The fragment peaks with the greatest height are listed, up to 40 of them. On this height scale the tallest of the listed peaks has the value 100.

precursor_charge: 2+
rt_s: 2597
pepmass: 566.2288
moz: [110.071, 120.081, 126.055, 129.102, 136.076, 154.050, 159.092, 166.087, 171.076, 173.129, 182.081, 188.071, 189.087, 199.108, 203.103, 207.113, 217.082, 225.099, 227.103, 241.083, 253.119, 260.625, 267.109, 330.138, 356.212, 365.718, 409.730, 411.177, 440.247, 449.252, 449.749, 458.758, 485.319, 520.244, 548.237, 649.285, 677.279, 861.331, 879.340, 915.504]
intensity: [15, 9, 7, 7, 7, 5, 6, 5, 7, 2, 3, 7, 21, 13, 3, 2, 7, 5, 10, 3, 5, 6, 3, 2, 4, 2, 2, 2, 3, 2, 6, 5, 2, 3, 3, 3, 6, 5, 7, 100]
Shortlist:
- HSWHESDSF [99%]
Monoisotopic mass: 1130.4417 Da
Precursor mass error: +1.2 ppm
Intensity explained: 24%
Cleavages seen: 6 of 8
Source protein: G patch domain-containing protein 2-like (GPATCH2L, Q9NWQ4)
Residues: 109-117
Organism: Homo sapiens
Order not shown by the fragments: H1-S2, S6-D7
Peak annotations:
- H immonium, 110.07
- F immonium, 120.08
- b_7, 879.34
- b_5, 677.28
- W immonium, 159.09
- y_1, 166.09
- y_2, 253.12
- b_7-18, 861.33
- b_2, 225.10
- b_4, 548.24
- a_4, 520.24
- a_5, 649.29
- b_5-18(2+), 330.14
- b_3, 411.18

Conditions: Taxonomy: Homo sapiens. Undigested sample; no protease applied. The spectra were recorded on Orbitrap Ascend.